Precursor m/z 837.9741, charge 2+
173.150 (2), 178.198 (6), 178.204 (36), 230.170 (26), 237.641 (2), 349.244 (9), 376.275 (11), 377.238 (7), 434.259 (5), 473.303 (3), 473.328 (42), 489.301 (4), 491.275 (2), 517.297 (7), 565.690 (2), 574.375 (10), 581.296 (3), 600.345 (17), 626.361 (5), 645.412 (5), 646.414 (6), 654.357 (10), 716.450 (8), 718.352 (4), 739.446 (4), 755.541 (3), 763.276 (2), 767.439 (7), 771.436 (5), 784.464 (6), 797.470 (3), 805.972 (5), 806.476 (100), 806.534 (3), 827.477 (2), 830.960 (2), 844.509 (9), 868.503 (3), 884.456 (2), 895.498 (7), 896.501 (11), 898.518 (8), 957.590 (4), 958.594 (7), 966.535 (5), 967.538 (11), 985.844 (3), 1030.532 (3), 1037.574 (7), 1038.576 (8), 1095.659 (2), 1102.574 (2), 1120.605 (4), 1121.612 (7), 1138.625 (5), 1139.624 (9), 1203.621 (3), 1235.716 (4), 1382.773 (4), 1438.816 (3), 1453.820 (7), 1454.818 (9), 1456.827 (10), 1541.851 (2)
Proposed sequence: [TMT6plex]-FGM[Oxidation]HLQAATPK[TMT6plex]
Estimated probability: 0.99
Molecular formula: C70[13C]8H125N17[15N]2O19S; Monoisotopic mass: 1673.9329 Da; Error: +0.5 ppm; Explained intensity: 39%; Cleavages seen: 10 of 10; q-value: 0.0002; Source protein: Ornithine transcarbamylase, mitochondrial (Otc, P11725); Protein positions: 211-221; Species: Mus musculus; Residues the ladder does not order: none
Identified fragments:
m/z 230.170: cleaved tag
m/z 349.244: a1
m/z 376.275: y1
m/z 377.238: b1
m/z 434.259: b2
m/z 473.328: y2
m/z 517.297: b3-CH4SO
m/z 574.375: y3
m/z 581.296: b3
m/z 645.412: y4
m/z 654.357: b4-CH4SO
m/z 716.450: y5
m/z 718.352: b4
m/z 767.439: b5-CH4SO
m/z 805.972: prec-CH4SO(2+)
m/z 827.477: y6-NH3
m/z 844.509: y6
m/z 895.498: b6-CH4SO
m/z 957.590: y7
m/z 966.535: b7-CH4SO
m/z 1030.532: b7
m/z 1037.574: b8-CH4SO
m/z 1038.576: b8-CH4SO iso1
m/z 1138.625: b9-CH4SO

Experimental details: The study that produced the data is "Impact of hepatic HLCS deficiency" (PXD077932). The sample comes from Mus musculus. Sample conditions: run type: fraction series; material: liver; genotype: Hlcs floxed; time: 24 h fasted; tmt mix: eGFP-injected control and iCre-injected Hlcs liver knockout; fraction: 11. Enzyme: trypsin. Setup: Orbitrap Fusion Lumos, HCD.